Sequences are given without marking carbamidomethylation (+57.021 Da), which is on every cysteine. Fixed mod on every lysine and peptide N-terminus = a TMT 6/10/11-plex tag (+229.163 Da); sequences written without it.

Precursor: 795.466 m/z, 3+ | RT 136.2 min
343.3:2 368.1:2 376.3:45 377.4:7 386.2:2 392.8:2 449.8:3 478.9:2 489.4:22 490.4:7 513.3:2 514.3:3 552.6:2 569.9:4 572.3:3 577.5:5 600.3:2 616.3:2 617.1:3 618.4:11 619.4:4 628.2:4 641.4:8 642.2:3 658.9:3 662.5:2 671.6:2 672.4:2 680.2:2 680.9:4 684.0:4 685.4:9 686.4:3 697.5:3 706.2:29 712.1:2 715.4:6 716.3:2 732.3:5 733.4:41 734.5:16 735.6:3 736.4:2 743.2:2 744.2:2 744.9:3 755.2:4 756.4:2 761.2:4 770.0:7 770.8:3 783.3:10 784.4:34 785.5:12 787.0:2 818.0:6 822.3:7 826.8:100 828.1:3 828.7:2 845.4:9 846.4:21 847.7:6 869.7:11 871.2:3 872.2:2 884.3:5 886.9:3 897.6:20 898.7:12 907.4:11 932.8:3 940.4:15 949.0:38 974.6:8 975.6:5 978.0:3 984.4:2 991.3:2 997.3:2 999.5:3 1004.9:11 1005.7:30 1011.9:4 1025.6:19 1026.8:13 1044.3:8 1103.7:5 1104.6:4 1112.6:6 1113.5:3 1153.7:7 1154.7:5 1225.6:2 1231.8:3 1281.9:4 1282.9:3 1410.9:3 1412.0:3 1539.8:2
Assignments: b1 at 343.3, y1 at 376.3, y1 M+1 at 377.4, y2 at 489.4, y2 M+1 at 490.4, b3 at 572.3, y3-H2O at 600.3, y8^2 at 616.3, y3 at 618.4, y3 M+1 at 619.4, b9^2 at 641.4, b4 at 685.4, b4 M+1 at 686.4, b10^2 at 706.2, y4-H2O at 715.4, y4-H2O M+1 at 716.3, y4 at 733.4, y4 M+1 at 734.5, b11^2 at 770.0, b5 at 784.4, b5 M+1 at 785.5, b12^2 at 826.8, y5 at 846.4, b6 at 897.6, b6 M+1 at 898.7, y13^2 at 907.4, b14^2 at 949.0, y6 at 974.6, y6 M+1 at 975.6, b15^2 at 1004.9, b7 at 1025.6, y7 at 1103.7, y7 M+1 at 1104.6, b8 at 1153.7, b8 M+1 at 1154.7, b9 at 1281.9, b9 M+1 at 1282.9, b10 at 1410.9, b10 M+1 at 1412.0
Leading candidate: LTQLVLQQQEQIDELK (prob. 0.99)
PTMs: only the fixed ones; Elemental formula: C100[13C]8H184N24[15N]2O33; Calculated mass: 2383.3728 Da; Matched intensity: 68%; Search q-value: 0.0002; Protein match: Thioredoxin domain-containing protein (PAPYR_4644, A0ABQ8UM47); Protein's organism: Paratrimastix pyriformis; Neutral mass: 2383.376 Da; Order not shown by the fragments: T2-Q3

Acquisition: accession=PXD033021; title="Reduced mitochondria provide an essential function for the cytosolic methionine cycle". Sample organism: Paratrimastix pyriformis. Sample conditions: material: cells; tmt channels: differential centrifugation subcellular fractions (LOPIT). Enzyme: trypsin. Precursors were fragmented using CID; instrument: Orbitrap Fusion. MS2 resolution: low (0.5 m/z tolerance).